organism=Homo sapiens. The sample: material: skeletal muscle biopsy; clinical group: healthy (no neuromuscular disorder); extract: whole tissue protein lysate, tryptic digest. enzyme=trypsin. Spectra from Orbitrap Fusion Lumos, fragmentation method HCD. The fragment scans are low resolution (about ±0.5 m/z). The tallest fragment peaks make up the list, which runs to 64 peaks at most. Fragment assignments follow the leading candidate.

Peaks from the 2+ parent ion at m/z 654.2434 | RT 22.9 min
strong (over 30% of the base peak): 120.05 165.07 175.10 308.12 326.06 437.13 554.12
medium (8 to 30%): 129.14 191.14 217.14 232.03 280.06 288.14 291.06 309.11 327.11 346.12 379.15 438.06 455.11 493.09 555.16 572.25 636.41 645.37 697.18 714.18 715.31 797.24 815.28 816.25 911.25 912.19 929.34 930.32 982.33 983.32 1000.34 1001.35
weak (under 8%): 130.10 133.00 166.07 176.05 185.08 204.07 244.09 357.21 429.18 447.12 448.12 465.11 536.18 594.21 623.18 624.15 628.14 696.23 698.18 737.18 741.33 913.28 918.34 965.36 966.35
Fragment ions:
- 175.10: y1+ +R
- 326.06: y2+ +C(triox)
- 455.11: y3+ +E
- 554.12: y4+ +V
- 714.18: y5+ +C(cam)
- 815.28: y6+ +T
- 929.34: y7+ +N
- 1000.34: y8+ +A
- 308.12: b2+ +FC(cam)
- 379.15: b3+ +A
- 493.09: b4+ +N
- 594.21: b5+ +T
- 982.33: b8+ +C(cam)VE
- 437.13: y3-H2O+
- 536.18: y4-H2O+
- 696.23: y5-H2O+
- 697.18: y5-NH3+
- 797.24: y6-H2O+
- 983.32: y8-NH3+
- 291.06: b2-NH3+
- 737.18: b6-NH3+
- 965.36: b8-NH3+
- 280.06: a2+
- 645.37: precursor-H2O++
- 555.16: y4+ M+1
- 698.18: y5-NH3+ M+1
- 715.31: y5+ M+1
- 816.25: y6+ M+1
- 930.32: y7+ M+1
- 1001.35: y8+ M+1
Peptide call: FC(cam)ANTC(cam)VEC(triox)R
ID confidence: 0.90
Competing matches: none in contention
Mods: carbamidomethylation on C2, carbamidomethylation on C6 and trioxidation on C9
Molecular formula: C49H78N16O20S3
Theoretical neutral mass: 1306.4740 Da
Precursor error: -1.4 ppm
Cleavages seen: 8 of 9
Taxon: Homo sapiens
Residues whose order the peaks leave open: F1-C2